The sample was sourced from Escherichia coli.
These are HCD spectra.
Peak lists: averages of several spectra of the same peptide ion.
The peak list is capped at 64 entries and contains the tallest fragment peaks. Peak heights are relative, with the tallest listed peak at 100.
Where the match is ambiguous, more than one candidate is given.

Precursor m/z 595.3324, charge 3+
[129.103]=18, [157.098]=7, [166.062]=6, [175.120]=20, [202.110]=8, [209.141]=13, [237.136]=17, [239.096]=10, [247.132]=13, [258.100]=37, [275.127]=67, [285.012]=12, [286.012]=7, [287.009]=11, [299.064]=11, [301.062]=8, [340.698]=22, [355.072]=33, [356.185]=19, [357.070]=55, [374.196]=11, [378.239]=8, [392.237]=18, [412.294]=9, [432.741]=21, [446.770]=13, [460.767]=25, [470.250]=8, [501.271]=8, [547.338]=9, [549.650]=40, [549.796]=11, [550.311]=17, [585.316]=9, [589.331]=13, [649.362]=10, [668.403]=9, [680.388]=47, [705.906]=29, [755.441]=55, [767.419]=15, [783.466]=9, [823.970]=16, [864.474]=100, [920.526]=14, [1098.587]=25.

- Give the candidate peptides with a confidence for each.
  * HHVLKAPHPSPLSAHR - firm

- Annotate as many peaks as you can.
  {"864.474": "y8", "275.127": "b2", "755.441": "y14^2+", "680.388": "y6", "549.650": "y15^3+", "705.906": "y13^2+", "460.767": "b8^2+", "1098.587": "y10", "340.698": "y6^2+", "432.741": "y8^2+", "175.120": "y1", "356.185": "b3-18", "392.237": "b7^2+", "237.136": "int. HV", "823.970": "y15^2+", "767.419": "y7", "920.526": "b8", "247.132": "a2", "209.141": "int. HV-28", "589.331": "parent-18^3+", "374.196": "b3", "549.796": "y10^2+", "649.362": "y12^2+", "412.294": "int. VLKA", "783.466": "b7", "585.316": "y11^2+", "668.403": "b6-18", "501.271": "y9^2+", "470.250": "y4"}